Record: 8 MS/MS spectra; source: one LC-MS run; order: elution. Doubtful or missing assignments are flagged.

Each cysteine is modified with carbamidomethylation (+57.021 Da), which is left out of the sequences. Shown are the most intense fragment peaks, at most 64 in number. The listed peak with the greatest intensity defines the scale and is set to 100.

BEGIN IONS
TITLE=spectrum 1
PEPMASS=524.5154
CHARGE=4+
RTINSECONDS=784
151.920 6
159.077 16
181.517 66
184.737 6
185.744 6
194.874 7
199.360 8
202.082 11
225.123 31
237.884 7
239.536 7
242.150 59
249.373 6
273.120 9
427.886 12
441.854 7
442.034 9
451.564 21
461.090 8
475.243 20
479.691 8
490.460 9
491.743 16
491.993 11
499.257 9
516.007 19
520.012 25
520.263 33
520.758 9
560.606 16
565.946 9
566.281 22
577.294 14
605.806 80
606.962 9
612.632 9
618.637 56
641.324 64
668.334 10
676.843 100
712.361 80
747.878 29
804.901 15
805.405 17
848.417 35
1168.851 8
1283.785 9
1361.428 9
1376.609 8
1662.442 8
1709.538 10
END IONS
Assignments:
577.29  y(12)²⁺
605.81  y(13)²⁺ +G
641.32  y(14)²⁺ +A
427.89  y(14)³⁺
676.84  y(15)²⁺ +A
451.56  y(15)³⁺
712.36  y(16)²⁺ +A
475.24  y(16)³⁺
747.88  y(17)²⁺ +A
804.90  y(18)²⁺ +N
848.42  y(19)²⁺ +S
565.95  y(19)³⁺
618.64  y(21)³⁺ +SA
242.15  b(2) +LQ
668.33  y(15)-NH3²⁺
225.12  b(2)-NH3
520.01  precursor-H2O⁴⁺
520.26  precursor-NH3⁴⁺
159.08  int. SA
202.08  int. SN
273.12  int. ASN
805.41  y(18)²⁺ 13C
Call: LQSASNAAAAGSTHSGAGAGPRR - 0.90
Precursor mass error: +0.5 ppm

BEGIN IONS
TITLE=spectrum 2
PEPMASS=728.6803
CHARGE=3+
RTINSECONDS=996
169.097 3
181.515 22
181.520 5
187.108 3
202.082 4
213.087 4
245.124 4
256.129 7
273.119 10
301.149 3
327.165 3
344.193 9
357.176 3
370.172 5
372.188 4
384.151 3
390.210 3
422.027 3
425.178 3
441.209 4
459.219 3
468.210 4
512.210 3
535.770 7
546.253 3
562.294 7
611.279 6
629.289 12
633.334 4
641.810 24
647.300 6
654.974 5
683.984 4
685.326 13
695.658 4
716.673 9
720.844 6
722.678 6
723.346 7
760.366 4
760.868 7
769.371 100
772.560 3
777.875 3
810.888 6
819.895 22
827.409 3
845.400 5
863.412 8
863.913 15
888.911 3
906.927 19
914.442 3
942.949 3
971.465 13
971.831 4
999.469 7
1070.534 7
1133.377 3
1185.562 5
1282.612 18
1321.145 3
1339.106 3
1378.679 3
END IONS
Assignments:
390.21  y(4)
562.29  y(6) +AT
633.33  y(7) +A
827.41  y(9) +GH
914.44  y(10) +S
971.47  y(11) +G
1070.53  y(12) +V
535.77  y(12)²⁺
1185.56  y(13) +D
1282.61  y(14) +P
641.81  y(14)²⁺
685.33  y(15)²⁺ +S
720.84  y(16)²⁺ +A
769.37  y(17)²⁺ +P
819.90  y(18)²⁺ +T
863.41  y(19)²⁺ +S
906.93  y(20)²⁺ +S
695.66  y(24)³⁺
187.11  b(2) +VS
301.15  b(4) +GG
372.19  b(5) +A
459.22  b(6) +S
546.25  b(7) +S
647.30  b(8) +T
999.47  b(12)
245.12  y(2)-NH3
760.37  y(17)-H2O²⁺
810.89  y(18)-H2O²⁺
169.10  b(2)-H2O
441.21  b(6)-H2O
629.29  b(8)-H2O
888.91  b(21)-H2O²⁺
344.19  a(5)
722.68  precursor-H2O³⁺
202.08  int. SGG
213.09  int. PD
256.13  int. PAS
273.12  int. SGGA
357.18  int. STPA
468.21  int. PASPD
760.87  y(17)-H2O²⁺ 13C
863.91  y(19)²⁺ 13C
Call: VSGGASSTPASPDVGSGHAATAGSR - 0.99
Precursor mass error: -0.6 ppm

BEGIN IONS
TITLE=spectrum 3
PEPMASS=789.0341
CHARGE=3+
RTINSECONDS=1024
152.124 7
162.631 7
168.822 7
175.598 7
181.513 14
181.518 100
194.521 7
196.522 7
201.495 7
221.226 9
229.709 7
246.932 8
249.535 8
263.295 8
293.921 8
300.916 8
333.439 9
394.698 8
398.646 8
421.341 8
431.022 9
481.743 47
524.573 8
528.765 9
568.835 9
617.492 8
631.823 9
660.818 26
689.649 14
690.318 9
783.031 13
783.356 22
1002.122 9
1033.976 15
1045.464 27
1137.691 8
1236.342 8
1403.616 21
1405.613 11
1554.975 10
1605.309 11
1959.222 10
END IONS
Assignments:
481.74  y(9)²⁺
660.82  y(13)²⁺
1045.46  b(11)
1403.62  b(15)
783.03  precursor-H2O³⁺
783.36  precursor-NH3³⁺
Call: RASNASGANTDVSGDERPFGGGSR - 0.60

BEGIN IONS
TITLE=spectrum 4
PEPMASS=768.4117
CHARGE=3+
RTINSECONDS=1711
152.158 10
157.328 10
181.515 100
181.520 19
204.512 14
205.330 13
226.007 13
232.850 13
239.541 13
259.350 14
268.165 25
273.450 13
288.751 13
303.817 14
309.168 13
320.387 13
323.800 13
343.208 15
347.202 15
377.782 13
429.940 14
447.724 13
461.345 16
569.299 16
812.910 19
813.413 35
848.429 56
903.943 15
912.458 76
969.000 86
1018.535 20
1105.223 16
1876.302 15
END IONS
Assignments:
343.21  y(6)²⁺
812.91  y(18)²⁺
848.43  y(19)²⁺ +A
912.46  y(20)²⁺ +Q
969.00  y(21)²⁺ +I
1018.54  y(22)²⁺ +V
268.17  b(3) +GPL
903.94  y(20)-NH3²⁺
813.41  y(18)²⁺ 13C
Call: GPLVIQASGGGGSAPNSPAPGTVRR - 0.90
Precursor mass error: -0.4 ppm

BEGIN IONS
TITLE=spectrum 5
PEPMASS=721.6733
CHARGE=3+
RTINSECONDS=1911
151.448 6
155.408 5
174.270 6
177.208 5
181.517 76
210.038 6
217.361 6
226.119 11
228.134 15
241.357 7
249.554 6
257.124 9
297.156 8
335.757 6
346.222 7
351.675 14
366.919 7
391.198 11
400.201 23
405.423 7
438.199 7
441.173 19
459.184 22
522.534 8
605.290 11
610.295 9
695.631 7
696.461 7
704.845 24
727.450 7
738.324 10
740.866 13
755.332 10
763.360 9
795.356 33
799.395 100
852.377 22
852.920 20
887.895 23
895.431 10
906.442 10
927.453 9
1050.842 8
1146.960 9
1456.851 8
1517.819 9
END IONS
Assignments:
605.29  y(5)
351.68  y(6)²⁺ +P
799.40  y(7) +P
400.20  y(7)²⁺
927.45  y(8) +Q
704.85  y(13)²⁺
852.92  y(16)²⁺ +PQA
459.18  b(6)
755.33  b(9) +PQA
852.38  b(10) +P
441.17  b(6)-H2O
226.12  int. PQ
257.12  int. QQ
297.16  int. APQ
610.30  int. PQAGQQ
Call: SDGAGAPQAPQAGQQPPPAMMR - 0.90
Precursor mass error: -0.8 ppm

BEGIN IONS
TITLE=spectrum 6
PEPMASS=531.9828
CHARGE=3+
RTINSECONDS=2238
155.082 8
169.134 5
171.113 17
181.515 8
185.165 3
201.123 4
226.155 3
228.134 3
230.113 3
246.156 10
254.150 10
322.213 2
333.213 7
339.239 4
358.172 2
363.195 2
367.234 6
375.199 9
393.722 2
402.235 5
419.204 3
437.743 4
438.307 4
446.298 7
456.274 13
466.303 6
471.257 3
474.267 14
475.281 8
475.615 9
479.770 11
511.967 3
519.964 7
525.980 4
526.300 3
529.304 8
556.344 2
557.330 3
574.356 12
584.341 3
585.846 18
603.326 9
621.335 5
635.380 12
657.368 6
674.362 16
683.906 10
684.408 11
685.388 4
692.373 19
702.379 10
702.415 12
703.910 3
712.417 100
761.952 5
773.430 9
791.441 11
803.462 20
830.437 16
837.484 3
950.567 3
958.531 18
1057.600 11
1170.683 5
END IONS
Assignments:
246.16  y(2) +AR
375.20  y(3) +E
474.27  y(4) +V
702.38  y(6) +DL
830.44  y(7) +Q
958.53  y(8) +K
479.77  y(8)²⁺
1057.60  y(9) +V
529.30  y(9)²⁺
1170.68  y(10) +L
585.85  y(10)²⁺
635.38  y(11)²⁺ +V
683.91  y(12)²⁺ +P
456.27  y(12)³⁺
712.42  y(13)²⁺ +G
475.28  y(13)³⁺
761.95  y(14)²⁺ +V
171.11  b(2) +AV
228.13  b(3) +G
358.17  y(3)-NH3
471.26  y(8)-NH3²⁺
703.91  y(13)-NH3²⁺
525.98  precursor-H2O³⁺
155.08  int. GP
254.15  int. VGP
367.23  int. GPVL
475.62  y(13)³⁺ 13C
684.41  y(12)²⁺ 13C
Call: AVGPVLVKQDLVEAR - 0.99
Precursor mass error: +1.0 ppm

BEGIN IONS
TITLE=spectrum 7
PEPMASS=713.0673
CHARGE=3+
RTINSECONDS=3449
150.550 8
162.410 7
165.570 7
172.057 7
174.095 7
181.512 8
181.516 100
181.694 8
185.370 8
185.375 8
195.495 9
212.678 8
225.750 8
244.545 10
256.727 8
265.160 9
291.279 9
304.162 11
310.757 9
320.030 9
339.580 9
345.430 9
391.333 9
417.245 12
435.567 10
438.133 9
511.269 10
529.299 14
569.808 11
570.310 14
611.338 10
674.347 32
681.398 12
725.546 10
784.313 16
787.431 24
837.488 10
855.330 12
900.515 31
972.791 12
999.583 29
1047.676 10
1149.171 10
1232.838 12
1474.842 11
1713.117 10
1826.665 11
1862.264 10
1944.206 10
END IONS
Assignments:
304.16  y(2) +ER
417.25  y(3) +L
674.35  y(5) +QE
787.43  y(6) +L
900.52  y(7) +L
999.58  y(8) +V
529.30  b(5)
569.81  b(11)²⁺
511.27  b(10)-H2O²⁺
570.31  b(11)²⁺ 13C
Call: KELGTPSPTQVVLLQELER - 0.90
Precursor mass error: +0.5 ppm

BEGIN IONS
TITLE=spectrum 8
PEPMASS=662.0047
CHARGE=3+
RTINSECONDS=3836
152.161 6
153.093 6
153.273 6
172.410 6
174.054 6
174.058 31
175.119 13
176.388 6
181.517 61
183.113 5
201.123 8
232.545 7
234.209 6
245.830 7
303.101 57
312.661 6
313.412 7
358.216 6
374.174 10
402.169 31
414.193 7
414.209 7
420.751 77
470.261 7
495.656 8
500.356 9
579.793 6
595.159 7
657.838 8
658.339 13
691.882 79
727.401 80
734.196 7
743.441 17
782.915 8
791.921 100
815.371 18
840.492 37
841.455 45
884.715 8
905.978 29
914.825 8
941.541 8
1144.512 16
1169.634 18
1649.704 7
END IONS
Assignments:
175.12  y(1) +R
500.36  y(4) +LVL
743.44  y(7) +GAD
840.49  y(8) +P
420.75  y(8)²⁺
941.54  y(9) +T
1169.63  y(11) +PM
691.88  y(13)²⁺ +GR
727.40  y(14)²⁺ +A
791.92  y(15)²⁺ +E
841.46  y(16)²⁺ +V
905.98  y(17)²⁺ +E
174.06  b(1) +[Acetyl]-M
303.10  b(2) +E
402.17  b(3) +V
815.37  b(7)
1144.51  b(10) +PMT
782.92  y(15)-H2O²⁺
374.17  a(3)
414.21  int. EAGR
Call: [Acetyl]-MEVEAGRPMTPGADLVLR - 0.99
Precursor mass error: +0.3 ppm

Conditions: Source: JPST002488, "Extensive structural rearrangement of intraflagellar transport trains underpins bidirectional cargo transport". The analysed material came from Chlamydomonas reinhardtii. The sample: strain: CC-4422 (dhc1b-3, mt+); genotype: dhc1b-3 temperature-sensitive dynein-2 heavy chain mutant; material: cilia; treatment: 34 °C for 10 hours, in situ DSSO cross-linking; medium: Tris-acetate-phosphate (TAP); extract: DSSO cross-linked peptides, size exclusion chromatography fraction; fraction: SEC C4. The digest was prepared with trypsin. The instrument in this experiment was Orbitrap Eclipse.